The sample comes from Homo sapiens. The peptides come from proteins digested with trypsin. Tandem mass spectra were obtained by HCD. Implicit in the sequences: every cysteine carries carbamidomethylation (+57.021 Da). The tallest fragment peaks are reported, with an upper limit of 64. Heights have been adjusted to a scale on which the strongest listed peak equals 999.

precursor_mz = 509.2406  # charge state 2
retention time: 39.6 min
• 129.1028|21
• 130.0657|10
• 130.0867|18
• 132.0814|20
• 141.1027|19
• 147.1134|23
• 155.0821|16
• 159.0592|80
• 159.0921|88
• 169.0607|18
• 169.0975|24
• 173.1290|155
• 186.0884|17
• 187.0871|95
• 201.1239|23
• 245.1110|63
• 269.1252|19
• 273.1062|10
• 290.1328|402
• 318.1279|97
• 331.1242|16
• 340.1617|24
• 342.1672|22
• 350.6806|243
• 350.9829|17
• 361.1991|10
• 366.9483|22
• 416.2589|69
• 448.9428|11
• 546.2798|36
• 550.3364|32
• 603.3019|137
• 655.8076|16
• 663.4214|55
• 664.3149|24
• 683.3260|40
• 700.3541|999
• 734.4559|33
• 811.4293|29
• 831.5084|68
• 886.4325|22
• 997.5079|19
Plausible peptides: {"MWPGNAWR": "99%"}
Modified residues: none
Formula: C47H64N14O10S
Monoisotopic mass: 1016.4651 Da
Error: +1.6 ppm
Explained intensity: 69%
Backbone bonds with an ion: 5 of 7
From protein: 2-amino-3-ketobutyrate coenzyme A ligase, mitochondrial (GCAT, O75600)
Location: 1-8
Residues the ladder does not order: N5-A6, W7-R8
Peak assignments: 361.20 y2, 546.28 y4, 603.30 y5, 700.35 y6, 350.68 y6++, 886.43 y7, 318.13 b2, 683.33 y6-NH3, 342.17 y6-NH3++, 290.13 a2, 155.08 internal-PG, 186.09 internal-NA, 269.13 internal-PGN, 340.16 internal-PGNA, 159.09 imm(W)